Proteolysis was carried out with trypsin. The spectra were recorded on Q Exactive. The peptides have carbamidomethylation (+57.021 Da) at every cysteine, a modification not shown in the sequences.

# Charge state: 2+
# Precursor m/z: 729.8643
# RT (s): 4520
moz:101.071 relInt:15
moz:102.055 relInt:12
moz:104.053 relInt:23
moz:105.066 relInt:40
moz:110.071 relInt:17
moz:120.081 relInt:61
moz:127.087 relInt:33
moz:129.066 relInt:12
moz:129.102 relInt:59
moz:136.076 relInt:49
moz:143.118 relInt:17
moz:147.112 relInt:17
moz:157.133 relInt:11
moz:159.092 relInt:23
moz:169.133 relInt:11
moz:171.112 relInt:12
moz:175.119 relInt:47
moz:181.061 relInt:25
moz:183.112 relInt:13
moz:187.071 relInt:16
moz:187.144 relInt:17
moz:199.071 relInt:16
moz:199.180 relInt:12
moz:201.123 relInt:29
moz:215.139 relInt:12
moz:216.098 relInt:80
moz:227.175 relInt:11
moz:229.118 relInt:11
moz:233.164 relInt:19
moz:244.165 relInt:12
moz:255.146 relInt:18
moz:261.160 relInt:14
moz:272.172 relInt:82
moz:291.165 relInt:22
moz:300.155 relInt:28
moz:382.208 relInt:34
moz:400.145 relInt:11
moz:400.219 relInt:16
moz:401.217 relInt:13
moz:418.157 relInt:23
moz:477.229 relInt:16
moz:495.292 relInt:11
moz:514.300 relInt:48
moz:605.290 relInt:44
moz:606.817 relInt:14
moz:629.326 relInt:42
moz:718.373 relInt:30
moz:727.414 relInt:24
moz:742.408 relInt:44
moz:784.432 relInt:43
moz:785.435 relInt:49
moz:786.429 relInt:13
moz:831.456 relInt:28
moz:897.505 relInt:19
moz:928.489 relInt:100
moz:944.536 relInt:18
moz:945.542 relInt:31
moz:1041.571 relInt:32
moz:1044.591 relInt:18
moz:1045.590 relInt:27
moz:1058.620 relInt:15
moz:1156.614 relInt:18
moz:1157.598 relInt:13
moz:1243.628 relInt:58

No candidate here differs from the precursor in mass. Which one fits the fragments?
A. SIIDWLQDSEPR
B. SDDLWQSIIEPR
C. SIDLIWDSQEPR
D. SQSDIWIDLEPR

Best fit: D
Ion types: b and y; matched: 4 for A, 4 for B, 4 for C and 12 for D.

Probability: 99%
Fragment matches: 101.071 is imm(Q) | 102.055 is imm(E) | 159.092 is imm(W) | 175.119 is y1 | 199.071 is b2-NH3 | 216.098 is b2 | 255.146 is y2-NH3 | 272.172 is y2 | 400.145 is b4-H2O | 401.217 is y3 | 418.157 is b4 | 514.300 is y4 | 629.326 is y5 | 742.408 is y6 | 928.489 is y7 | 1041.571 is y8 | 1156.614 is y9 | 1243.628 is y10